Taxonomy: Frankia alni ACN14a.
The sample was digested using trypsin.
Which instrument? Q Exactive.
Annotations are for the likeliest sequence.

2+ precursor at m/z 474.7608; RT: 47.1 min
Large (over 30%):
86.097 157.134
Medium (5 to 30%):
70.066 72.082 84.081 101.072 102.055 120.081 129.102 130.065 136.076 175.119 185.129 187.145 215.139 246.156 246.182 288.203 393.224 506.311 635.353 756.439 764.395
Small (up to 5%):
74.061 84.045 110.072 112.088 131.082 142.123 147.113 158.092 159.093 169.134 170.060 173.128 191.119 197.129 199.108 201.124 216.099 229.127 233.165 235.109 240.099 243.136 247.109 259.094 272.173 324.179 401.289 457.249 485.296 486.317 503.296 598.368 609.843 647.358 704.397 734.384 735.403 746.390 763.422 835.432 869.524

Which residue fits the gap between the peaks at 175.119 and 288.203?
The peaks are 113.084 apart, matching leucine or isoleucine (L/I) with residue mass 113.084.

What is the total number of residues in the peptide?
Number of residues: 8.

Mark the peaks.
175.119 y1+ +R, 288.203 y2+ +L, 647.358 y5+ +PFD, 324.179 y5++, 734.384 y6+ +S, 835.432 y7+ +T, 215.139 b2+ +IT, 158.092 y1-NH3+, 197.129 b2-H2O+, 187.145 a2+, 70.066 imm. P, 74.061 imm. T, 86.097 imm. L/I, 112.088 imm. R-NH3, 120.081 imm. F

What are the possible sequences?
ITSPFDLR, probability 0.99

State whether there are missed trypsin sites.
No, none.

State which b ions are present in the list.
b2.

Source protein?
Uncharacterized protein (FRAAL5563, Q0REB4), residues 171 to 178.